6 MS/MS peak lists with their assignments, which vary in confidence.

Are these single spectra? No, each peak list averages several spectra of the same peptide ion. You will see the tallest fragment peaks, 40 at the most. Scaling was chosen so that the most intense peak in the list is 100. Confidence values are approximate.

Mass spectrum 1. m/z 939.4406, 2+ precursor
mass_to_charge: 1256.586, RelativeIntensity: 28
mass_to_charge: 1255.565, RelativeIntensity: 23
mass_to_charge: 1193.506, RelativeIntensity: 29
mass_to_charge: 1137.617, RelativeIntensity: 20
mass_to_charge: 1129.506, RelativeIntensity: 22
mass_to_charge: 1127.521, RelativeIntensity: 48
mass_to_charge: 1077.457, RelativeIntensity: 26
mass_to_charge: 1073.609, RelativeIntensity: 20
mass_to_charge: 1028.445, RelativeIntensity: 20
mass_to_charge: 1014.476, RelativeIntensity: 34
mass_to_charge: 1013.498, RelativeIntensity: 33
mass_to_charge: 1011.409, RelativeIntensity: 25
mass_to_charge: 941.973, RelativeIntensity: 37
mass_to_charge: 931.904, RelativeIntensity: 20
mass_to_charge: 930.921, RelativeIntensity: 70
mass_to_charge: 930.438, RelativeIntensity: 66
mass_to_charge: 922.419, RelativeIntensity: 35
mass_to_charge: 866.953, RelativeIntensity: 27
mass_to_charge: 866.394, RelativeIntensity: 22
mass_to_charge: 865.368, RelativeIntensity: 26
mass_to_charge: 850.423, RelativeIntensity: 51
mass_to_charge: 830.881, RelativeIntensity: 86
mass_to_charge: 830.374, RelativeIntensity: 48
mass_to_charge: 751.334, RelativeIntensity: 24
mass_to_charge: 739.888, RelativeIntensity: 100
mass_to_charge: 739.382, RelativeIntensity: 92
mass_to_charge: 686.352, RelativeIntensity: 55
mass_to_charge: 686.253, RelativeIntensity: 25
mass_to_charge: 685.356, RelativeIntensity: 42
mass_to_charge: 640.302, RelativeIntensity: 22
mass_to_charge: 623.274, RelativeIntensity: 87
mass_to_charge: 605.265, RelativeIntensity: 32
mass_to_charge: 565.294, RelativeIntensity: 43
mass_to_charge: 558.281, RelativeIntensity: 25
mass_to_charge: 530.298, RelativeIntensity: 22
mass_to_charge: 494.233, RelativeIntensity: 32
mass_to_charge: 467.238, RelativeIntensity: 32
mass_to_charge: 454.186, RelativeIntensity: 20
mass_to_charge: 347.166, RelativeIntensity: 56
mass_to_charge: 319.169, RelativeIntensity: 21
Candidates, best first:
  FAQFEQNYGDLSSMLK, probability 99%
Assignments: 565.29 -> y5, 850.42 -> y8 +GDL, 1013.50 -> y9 +Y, 1127.52 -> y10 +N, 1255.57 -> y11 +Q, 830.37 -> y14 2+ +QFE, 347.17 -> b3 +FAQ, 494.23 -> b4 +F, 623.27 -> b5 +E, 751.33 -> b6 +Q, 865.37 -> b7 +N, 1028.45 -> b8 +Y, 605.27 -> b5-H2O, 1011.41 -> b8-NH3, 319.17 -> a3, 930.44 -> p-H2O 2+, 930.92 -> p-NH3 2+, 830.88 -> y14 2+ isotope, 1256.59 -> y11 isotope

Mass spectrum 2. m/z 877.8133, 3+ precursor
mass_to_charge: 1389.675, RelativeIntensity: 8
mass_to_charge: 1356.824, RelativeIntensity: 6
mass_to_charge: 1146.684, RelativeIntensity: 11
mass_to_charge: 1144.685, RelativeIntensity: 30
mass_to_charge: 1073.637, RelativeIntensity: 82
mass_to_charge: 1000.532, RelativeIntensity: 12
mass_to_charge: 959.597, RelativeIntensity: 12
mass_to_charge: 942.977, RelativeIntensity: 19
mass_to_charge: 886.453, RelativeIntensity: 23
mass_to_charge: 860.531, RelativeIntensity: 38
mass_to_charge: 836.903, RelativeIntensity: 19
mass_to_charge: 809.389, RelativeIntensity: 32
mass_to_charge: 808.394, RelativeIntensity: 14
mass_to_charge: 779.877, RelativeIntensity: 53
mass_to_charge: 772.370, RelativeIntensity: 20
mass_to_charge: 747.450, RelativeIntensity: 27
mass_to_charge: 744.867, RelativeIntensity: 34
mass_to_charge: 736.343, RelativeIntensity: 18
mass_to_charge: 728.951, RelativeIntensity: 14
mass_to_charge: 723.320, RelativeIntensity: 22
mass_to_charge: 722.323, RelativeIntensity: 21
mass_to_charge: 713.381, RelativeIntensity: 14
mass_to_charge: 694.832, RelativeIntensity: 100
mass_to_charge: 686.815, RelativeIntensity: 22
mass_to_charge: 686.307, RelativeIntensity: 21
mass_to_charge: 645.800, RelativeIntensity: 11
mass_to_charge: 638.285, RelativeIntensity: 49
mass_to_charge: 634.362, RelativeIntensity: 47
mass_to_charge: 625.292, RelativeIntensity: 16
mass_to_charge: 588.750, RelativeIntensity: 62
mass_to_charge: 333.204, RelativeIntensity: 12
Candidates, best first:
  GNHVQGEGPNWVLVAGGVLLSTLSVK, probability 90%
Assignments: 333.20 -> y3 +SVK, 634.36 -> y6 +STL, 747.45 -> y7 +L, 860.53 -> y8 +L, 959.60 -> y9 +V, 1073.64 -> y11 +GG, 1144.69 -> y12 +A, 1356.82 -> y14 +LV, 722.32 -> b7, 588.75 -> b11 2+, 638.29 -> b12 2+ +V, 694.83 -> b13 2+ +L, 779.88 -> b15 2+ +VA, 808.39 -> b16 2+ +G, 836.90 -> b17 2+ +G, 886.45 -> b18 2+ +V, 942.98 -> b19 2+ +L, 686.31 -> b13-NH3 2+, 686.82 -> b13-NH3 2+ isotope

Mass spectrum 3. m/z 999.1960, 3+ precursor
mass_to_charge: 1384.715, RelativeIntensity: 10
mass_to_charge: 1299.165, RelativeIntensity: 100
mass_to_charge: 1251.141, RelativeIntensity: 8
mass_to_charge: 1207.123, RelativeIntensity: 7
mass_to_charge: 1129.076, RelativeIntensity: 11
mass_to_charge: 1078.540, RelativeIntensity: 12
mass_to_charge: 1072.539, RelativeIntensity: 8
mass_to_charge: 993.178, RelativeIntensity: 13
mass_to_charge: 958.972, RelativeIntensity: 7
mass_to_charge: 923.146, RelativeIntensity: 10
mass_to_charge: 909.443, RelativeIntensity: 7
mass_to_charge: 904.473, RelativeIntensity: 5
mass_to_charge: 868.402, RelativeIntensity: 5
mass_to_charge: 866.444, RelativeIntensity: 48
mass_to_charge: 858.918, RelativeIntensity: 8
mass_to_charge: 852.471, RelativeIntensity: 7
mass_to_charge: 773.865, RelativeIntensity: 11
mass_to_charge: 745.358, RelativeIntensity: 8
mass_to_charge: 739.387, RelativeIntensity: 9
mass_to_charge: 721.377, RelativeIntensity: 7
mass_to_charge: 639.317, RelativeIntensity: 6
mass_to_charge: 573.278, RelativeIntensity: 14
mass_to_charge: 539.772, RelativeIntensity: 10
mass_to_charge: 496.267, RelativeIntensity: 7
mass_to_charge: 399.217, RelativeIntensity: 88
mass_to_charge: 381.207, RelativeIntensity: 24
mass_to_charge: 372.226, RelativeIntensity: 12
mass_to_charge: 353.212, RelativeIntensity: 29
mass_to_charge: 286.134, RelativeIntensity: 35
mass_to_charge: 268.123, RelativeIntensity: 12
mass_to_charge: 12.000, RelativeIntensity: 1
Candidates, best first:
  EVGLPSGVLNIVTGLGPDAGAPLSAHPDVDK, probability 99%
Assignments: 573.28 -> y5, 868.40 -> y8 +SAH, 1078.54 -> y10 +PL, 539.77 -> y10 2+, 639.32 -> y13 2+ +AGA, 745.36 -> y15 2+ +PD, 773.87 -> y16 2+ +G, 858.92 -> y18 2+ +GL, 909.44 -> y19 2+ +T, 958.97 -> y20 2+ +V, 1072.54 -> y22 2+ +NI, 1129.08 -> y23 2+ +L, 1207.12 -> y25 2+ +GV, 1299.17 -> y27 2+ +PS, 923.15 -> y29 3+ +GL, 286.13 -> b3 +EVG, 399.22 -> b4 +L, 496.27 -> b5 +P, 739.39 -> b8 +SGV, 852.47 -> b9 +L, 268.12 -> b3-H2O, 381.21 -> b4-H2O, 721.38 -> b8-H2O, 993.18 -> p-H2O 3+

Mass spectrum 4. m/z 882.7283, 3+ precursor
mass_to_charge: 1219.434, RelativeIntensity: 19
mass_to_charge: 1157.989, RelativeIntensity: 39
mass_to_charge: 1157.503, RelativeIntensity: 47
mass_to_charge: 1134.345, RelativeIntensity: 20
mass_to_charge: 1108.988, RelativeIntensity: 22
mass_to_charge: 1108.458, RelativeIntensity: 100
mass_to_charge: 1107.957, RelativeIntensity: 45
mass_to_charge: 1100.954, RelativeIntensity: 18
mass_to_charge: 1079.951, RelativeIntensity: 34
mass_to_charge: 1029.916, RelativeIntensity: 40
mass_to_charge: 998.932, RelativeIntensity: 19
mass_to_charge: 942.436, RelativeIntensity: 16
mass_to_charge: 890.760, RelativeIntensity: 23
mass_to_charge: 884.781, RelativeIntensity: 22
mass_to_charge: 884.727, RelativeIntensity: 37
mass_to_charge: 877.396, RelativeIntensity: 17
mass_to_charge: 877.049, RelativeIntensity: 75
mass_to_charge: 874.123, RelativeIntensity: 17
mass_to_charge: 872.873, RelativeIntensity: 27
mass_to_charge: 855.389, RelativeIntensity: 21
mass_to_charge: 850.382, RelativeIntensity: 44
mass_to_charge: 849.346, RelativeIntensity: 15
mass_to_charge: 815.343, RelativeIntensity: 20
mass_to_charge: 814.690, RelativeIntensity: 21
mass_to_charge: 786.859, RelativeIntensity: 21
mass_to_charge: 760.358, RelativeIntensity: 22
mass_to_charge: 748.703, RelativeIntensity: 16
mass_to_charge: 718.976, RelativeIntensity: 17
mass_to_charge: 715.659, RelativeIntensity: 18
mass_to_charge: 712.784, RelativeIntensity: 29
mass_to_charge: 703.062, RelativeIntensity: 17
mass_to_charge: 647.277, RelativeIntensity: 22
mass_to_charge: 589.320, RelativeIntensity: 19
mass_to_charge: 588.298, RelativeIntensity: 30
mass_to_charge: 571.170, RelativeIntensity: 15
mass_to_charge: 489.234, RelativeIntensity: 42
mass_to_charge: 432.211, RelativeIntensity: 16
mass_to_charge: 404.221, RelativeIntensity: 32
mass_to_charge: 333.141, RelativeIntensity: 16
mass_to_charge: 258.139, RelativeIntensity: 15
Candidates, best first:
  FGQVGVGN[Deamidated]NDDHSSPGQVSFPEDQK, probability 55%
  FGQVGVGNN[Deamidated]DDHSSPGQVSFPEDQK, probability 25%
  FGQVGVGNNDDHSSPGQ[Deamidated]VSFPEDQK, probability 10%
Assignments (top candidate): 850.38 -> y7, 1029.92 -> y19 2+, 1107.96 -> y21 2+ +GV, 1157.50 -> y22 2+ +V, 814.69 -> y23 3+ +Q, 333.14 -> b3 +FGQ, 432.21 -> b4 +V, 489.23 -> b5 +G, 588.30 -> b6 +V, 760.36 -> b8 +GN[Deamidated], 849.35 -> b17 2+, 258.14 -> y2-NH3, 404.22 -> a4, 877.05 -> p-NH3 3+, 877.40 -> p-NH3 3+ isotope, 1108.46 -> y21 2+ isotope, 1157.99 -> y22 2+ isotope

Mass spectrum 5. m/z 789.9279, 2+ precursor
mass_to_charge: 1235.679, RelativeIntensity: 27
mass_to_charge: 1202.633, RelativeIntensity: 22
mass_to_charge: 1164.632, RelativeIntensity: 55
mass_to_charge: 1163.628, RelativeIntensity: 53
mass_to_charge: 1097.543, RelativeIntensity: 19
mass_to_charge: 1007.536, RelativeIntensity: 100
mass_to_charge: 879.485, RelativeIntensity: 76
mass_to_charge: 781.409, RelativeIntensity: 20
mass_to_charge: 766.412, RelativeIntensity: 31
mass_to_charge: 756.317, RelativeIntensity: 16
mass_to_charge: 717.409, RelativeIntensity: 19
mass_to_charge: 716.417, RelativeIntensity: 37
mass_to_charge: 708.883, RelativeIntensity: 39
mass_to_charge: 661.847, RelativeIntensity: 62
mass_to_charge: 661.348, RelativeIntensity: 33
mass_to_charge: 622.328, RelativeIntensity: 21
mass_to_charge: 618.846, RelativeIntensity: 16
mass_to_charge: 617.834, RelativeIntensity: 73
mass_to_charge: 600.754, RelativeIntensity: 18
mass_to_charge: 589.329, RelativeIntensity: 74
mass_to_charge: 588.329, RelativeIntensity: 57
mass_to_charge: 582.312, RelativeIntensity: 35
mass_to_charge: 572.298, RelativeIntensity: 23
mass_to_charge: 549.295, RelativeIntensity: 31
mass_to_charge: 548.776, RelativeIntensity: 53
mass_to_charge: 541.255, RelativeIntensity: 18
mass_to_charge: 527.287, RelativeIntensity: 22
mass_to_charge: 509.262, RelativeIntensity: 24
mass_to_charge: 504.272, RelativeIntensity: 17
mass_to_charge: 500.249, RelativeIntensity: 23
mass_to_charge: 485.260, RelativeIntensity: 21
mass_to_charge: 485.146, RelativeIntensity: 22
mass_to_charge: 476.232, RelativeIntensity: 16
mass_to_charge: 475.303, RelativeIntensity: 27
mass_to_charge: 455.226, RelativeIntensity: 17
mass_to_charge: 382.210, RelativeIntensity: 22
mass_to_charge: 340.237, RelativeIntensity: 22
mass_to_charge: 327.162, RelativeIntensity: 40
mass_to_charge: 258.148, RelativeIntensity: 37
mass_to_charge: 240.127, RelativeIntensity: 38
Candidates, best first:
  GSLSAGVQYKPLSGSK, probability 90%
Assignments: 588.33 -> y6, 716.42 -> y7 +K, 879.49 -> y8 +Y, 1007.54 -> y9 +Q, 504.27 -> y9 2+, 1163.63 -> y11 +GV, 582.31 -> y11 2+, 617.83 -> y12 2+ +A, 661.35 -> y13 2+ +S, 572.30 -> b7, 708.88 -> y14-H2O 2+, 240.13 -> b3-H2O, 327.16 -> b4-H2O, 455.23 -> b6-H2O, 781.41 -> p-NH3 2+, 717.41 -> y7 isotope, 1164.63 -> y11 isotope

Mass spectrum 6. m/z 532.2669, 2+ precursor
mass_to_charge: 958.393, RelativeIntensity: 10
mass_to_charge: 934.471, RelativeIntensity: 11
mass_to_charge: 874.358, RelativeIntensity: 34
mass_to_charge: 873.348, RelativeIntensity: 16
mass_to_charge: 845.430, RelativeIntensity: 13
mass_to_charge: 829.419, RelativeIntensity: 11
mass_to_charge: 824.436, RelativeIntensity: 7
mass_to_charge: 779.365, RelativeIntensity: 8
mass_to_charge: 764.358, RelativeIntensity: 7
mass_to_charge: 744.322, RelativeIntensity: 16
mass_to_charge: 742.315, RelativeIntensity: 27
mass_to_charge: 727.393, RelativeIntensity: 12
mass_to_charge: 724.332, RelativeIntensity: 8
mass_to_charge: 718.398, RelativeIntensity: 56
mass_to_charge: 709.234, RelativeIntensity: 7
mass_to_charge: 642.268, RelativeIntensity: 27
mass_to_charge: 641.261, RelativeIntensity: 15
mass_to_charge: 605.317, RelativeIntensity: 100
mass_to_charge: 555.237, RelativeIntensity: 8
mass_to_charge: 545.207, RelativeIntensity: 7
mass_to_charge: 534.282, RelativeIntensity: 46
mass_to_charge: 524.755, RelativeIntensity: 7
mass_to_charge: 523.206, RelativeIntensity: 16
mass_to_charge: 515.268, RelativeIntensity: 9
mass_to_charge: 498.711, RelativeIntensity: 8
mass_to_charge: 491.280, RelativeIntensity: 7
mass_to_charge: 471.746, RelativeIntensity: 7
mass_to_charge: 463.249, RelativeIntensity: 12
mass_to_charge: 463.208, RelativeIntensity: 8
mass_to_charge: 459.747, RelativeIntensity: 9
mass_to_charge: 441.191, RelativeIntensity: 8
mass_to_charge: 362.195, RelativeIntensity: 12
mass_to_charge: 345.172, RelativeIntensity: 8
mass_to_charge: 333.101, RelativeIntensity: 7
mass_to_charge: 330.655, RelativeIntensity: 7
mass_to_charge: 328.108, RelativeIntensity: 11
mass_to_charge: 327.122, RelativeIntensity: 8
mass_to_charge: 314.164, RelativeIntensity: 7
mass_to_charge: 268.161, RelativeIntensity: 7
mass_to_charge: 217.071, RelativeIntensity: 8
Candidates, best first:
  ESELAATNTK, probability 99%
Assignments: 362.20 -> y3 +NTK, 463.25 -> y4 +T, 534.28 -> y5 +A, 605.32 -> y6 +A, 718.40 -> y7 +L, 934.47 -> y9 +SE, 345.17 -> y3-NH3, 829.42 -> y8-H2O, 328.11 -> b3-H2O, 441.19 -> b4-H2O, 314.16 -> int. ELA

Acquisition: Sample origin: Zea mays. Note that fragmentation was by CID.